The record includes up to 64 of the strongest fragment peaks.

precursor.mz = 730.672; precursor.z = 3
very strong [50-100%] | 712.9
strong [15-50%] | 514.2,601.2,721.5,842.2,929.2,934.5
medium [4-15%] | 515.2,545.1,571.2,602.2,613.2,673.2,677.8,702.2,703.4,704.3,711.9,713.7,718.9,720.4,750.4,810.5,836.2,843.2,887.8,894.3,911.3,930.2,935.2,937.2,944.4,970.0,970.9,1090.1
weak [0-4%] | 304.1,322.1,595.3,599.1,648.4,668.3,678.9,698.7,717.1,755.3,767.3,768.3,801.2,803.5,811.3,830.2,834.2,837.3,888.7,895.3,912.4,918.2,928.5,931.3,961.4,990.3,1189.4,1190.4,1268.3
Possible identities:
- PASISDPSYGDYTYQELQR: 90%
Explained intensity: 14%
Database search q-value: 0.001
Organism: Ceratopteris richardii
Neutral mass: 2188.994 Da
Matched peaks: 545.1: y4, 673.2: y5, 836.2: y6, 810.5: y13^2, 911.3: y15^2, 571.2: b6, 668.3: b7, 755.3: b8, 918.2: b9, 677.8: b13^2, 887.8: b16^2, 944.4: b17^2, 837.3: y6 M+1

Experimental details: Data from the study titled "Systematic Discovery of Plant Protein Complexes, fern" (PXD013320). The sample is from Ceratopteris richardii. Frozen fronds powdered, extracted in Tris/NaCl/NP40 buffer, fractionated by SEC (BioSep SEC-s4000), SP3 bead digestion with trypsin, C18 desalting, Orbitrap Fusion data-dependent CID, 75 min gradient. Conditions of this sample: run type: fraction series; material: frond extract; extract: native extract, size exclusion chromatography. Proteins were digested with trypsin. Mass spectrometer: Orbitrap Fusion. Fragments were measured at unit resolution, so match them within 0.5 m/z.